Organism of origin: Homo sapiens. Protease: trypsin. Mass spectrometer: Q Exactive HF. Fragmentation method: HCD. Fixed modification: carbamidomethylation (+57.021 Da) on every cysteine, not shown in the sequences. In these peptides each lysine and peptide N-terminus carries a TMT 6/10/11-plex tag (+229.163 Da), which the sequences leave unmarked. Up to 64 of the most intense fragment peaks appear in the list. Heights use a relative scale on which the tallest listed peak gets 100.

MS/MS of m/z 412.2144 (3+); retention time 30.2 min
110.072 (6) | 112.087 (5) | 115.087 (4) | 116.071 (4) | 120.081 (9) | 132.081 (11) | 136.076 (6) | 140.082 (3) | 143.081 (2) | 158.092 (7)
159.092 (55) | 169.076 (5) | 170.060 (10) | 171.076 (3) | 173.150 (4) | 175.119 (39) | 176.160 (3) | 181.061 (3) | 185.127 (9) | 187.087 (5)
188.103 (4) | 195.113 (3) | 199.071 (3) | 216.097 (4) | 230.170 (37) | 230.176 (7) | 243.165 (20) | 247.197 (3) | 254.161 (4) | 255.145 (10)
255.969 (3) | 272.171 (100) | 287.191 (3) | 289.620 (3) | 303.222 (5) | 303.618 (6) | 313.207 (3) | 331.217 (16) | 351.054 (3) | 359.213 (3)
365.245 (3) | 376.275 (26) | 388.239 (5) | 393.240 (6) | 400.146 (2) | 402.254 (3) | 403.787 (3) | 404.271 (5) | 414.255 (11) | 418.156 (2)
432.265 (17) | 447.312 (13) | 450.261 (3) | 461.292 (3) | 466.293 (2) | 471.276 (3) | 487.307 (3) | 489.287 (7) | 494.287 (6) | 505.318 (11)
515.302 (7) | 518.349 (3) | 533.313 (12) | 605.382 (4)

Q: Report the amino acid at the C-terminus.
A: Residue: arginine (R).

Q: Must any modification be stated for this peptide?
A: No modifications to list.

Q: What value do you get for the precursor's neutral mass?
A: Result 1233.621 Da; calc: (m/z − 1.00728) × 3.

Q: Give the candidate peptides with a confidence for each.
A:
  TTTWEDPR 0.95

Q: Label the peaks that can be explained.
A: 112.087 is immonium R-17, 158.092 is y1-17, 159.092 is immonium W, 175.119 is y1, 230.170 is intact tag, 254.161 is y2-18, 255.145 is y2-17, 272.171 is y2, 303.222 is a1, 331.217 is b1, 404.271 is a2, 414.255 is b2-18, 432.265 is b2, 505.318 is a3, 515.302 is b3-18, 533.313 is b3